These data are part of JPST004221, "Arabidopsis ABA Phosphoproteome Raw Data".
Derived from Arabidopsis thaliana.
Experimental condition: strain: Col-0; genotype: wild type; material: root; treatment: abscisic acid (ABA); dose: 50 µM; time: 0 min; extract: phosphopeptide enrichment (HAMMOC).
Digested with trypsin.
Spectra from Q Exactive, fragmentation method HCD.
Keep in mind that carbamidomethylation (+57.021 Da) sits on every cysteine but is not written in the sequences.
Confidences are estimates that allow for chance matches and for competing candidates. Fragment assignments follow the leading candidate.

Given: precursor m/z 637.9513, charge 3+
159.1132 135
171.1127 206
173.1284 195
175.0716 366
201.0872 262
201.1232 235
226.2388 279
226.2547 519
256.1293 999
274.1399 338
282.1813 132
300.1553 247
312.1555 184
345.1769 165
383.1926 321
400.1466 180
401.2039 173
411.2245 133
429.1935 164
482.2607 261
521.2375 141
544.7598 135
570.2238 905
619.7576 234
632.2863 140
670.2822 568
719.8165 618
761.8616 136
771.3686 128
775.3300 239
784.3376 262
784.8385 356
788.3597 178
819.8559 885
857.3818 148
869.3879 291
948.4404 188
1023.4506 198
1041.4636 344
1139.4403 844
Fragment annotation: 345.18: b4 | 619.76: y9++ | 632.29: prec-NH3+++ | 670.28: y10++ | 775.33: y12-H2O++ | 784.34: y12++ | 784.84: y12++ isotope
Sequence: GTVSIDTT(+79.97)T(+79.97)PVDRHPR 0.50 / GTVSIDT(+79.97)TT(+79.97)PVDRHPR 0.05